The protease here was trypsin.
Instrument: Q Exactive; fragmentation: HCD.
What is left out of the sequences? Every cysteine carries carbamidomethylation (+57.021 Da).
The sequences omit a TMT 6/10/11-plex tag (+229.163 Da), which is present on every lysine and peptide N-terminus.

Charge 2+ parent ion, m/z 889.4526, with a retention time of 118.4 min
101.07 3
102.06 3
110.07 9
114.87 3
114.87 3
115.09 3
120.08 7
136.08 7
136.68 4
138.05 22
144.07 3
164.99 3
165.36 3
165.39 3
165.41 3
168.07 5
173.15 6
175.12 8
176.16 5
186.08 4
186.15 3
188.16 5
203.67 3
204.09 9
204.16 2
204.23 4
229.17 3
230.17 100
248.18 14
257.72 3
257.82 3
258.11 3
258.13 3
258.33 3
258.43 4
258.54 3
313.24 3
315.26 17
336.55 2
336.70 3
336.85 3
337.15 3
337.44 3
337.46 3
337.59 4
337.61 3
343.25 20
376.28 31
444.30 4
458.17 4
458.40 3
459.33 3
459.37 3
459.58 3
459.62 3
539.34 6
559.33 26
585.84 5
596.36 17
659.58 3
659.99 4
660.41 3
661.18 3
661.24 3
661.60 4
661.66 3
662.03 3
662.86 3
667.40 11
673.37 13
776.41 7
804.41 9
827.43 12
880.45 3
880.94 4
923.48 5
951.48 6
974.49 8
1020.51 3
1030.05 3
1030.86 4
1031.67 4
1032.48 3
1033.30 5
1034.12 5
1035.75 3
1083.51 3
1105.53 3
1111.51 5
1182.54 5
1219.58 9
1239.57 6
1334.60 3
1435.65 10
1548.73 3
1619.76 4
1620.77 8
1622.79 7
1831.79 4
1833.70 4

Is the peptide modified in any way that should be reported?
Modifications to report: none.

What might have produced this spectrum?
ITDNMFCAGYK, 90%

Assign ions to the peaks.
immonium F = 120.08, immonium Y = 136.08, tag ion = 230.17, a1 = 315.26, b1 = 343.25, y1 = 376.28, b2 = 444.30, y2 = 539.34, b3 = 559.33, y3 = 596.36, y4 = 667.40, b4 = 673.37, a5 = 776.41, b5 = 804.41, y5 = 827.43, precursor-H2O++ = 880.45, precursor-NH3++ = 880.94, a6 = 923.48, b6 = 951.48, y6 = 974.49, a7 = 1083.51, y7 = 1105.53, b7 = 1111.51, b8 = 1182.54, y8 = 1219.58, b9 = 1239.57, y9 = 1334.60, y10 = 1435.65

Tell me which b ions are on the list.
b1, b2, b3, b4, b5, b6, b7, b8 and b9.